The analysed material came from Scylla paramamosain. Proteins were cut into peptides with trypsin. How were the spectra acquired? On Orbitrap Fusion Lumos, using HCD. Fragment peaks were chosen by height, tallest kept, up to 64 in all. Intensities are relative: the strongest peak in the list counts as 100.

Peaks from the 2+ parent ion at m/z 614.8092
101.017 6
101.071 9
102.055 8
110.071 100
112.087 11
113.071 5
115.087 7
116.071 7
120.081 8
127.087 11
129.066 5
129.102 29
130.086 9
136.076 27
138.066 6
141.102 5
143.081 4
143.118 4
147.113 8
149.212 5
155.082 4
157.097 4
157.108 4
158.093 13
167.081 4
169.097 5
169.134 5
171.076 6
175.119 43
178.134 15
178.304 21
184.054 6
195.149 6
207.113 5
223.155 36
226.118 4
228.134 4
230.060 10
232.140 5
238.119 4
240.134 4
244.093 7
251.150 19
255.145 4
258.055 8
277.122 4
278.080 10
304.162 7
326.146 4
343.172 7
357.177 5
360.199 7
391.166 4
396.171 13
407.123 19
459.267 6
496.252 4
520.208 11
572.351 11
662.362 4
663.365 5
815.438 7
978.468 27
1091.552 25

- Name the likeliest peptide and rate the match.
  HLM[Dioxidation]NELVQGR
Probability: 90%
Runners-up: none

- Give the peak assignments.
  imm. H: 110.071
y1: 175.119
a2: 223.155
y8: 978.468
y9: 1091.552
b2: 251.150
M[Dioxidation]NE internal: 407.123
b3-H2O: 396.171
y1-NH3: 158.093
imm. R-NH3: 112.087
LM[Dioxidation]NE internal: 520.208
y5: 572.351
M[Dioxidation]N internal: 278.080
imm. Q: 101.071
imm. E: 102.055
y3: 360.199
y7: 815.438
NE internal: 244.093
y3-NH3: 343.172
y4: 459.267
y2: 232.140
NEL internal: 357.177
LM[Dioxidation] internal: 277.122
VQ internal: 228.134
y1-H2O: 157.108
LM[Dioxidation]N internal: 391.166